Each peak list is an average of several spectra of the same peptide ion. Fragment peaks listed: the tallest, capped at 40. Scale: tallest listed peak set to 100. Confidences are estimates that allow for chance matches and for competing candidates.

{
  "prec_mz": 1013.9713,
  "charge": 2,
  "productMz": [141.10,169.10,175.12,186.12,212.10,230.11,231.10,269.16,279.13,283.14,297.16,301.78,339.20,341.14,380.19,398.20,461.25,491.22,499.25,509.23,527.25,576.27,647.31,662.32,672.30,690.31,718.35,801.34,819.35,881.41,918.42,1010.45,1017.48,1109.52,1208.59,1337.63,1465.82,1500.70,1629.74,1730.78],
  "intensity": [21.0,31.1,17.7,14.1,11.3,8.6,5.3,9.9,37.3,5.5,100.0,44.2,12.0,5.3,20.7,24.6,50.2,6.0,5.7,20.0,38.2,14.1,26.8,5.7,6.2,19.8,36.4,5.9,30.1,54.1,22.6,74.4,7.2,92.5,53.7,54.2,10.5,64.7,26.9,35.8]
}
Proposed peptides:
1) PAQTEYEVVEYAADNTAR: very high
Modifications: none
Elemental formula: C87H131N23O33
Calculated monoisotopic mass: 2025.9280 Da
Backbone bonds with an ion: 14 of 17
Protein match: Dual-specificity RNA pseudouridine synthase RluA (rluA, P0AA37)
Protein's organism: Escherichia coli
Order taken from the database: P1-A2, N15-A17
Peak identities: {"141.10": "a2", "169.10": "b2", "175.12": "y1", "212.10": "int QT-18", "230.11": "int QT", "231.10": "int TE", "269.16": "a3", "297.16": "b3", "380.19": "b4-18", "398.20": "b4", "461.25": "y4", "499.25": "a5", "509.23": "b5-18", "527.25": "b5", "576.27": "y5", "647.31": "y6", "662.32": "a6", "672.30": "b6-18", "690.31": "b6", "718.35": "y7", "801.34": "b7-18", "819.35": "b7", "881.41": "y8", "918.42": "b8", "1010.45": "y9", "1017.48": "b9", "1109.52": "y10", "1208.59": "y11", "1337.63": "y12", "1500.70": "y13", "1629.74": "y14", "1730.78": "y15"}

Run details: Material from Escherichia coli was analysed. The fragmentation method was HCD.